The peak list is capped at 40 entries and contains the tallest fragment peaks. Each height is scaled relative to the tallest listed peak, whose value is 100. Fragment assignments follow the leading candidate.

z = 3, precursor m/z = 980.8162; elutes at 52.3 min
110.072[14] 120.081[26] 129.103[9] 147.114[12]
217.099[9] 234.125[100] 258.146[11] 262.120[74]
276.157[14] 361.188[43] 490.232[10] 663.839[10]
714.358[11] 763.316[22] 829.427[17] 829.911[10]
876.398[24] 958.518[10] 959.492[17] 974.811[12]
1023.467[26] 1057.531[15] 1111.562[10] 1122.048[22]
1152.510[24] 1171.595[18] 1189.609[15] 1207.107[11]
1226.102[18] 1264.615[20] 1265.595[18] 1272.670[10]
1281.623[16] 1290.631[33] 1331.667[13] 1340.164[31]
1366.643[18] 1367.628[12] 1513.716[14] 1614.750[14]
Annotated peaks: {"110.072": "immonium H", "120.081": "immonium F", "129.103": "y1-H2O", "147.114": "y1", "234.125": "a2", "258.146": "y2-H2O", "262.120": "b2", "276.157": "y2", "361.188": "b3", "490.232": "b4", "663.839": "b11^2", "714.358": "b12^2", "763.316": "y6", "829.427": "b14-H2O^2", "829.911": "b14-NH3^2", "876.398": "y7", "959.492": "b16^2", "974.811": "prec-H2O^3", "1023.467": "y8", "1152.510": "y9", "1171.595": "b10-H2O", "1189.609": "b10", "1226.102": "y20^2", "1265.595": "y10", "1281.623": "y21-H2O^2", "1290.631": "y21^2", "1340.164": "y22^2", "1366.643": "y11", "1513.716": "y12", "1614.750": "y13"}
Suggested sequence: NFVETEDKLIHTFTLEFLNEEDEK
Confidence: confident
PTMs: none | Molecular formula: C132H198N30O46 | Calculated mass: 2939.4076 Da | Matched intensity: 84% | Bond coverage: 14 of 23 | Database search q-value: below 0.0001 | Stretches of unproven order: N1-F2, T5-I10, N19-D22

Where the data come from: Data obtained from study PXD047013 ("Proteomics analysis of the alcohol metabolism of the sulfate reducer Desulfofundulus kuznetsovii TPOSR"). organism=Desulfofundulus sp. TPOSR. Digested with trypsin. Instrument used: Orbitrap Exploris 480. Fragmentation used: HCD.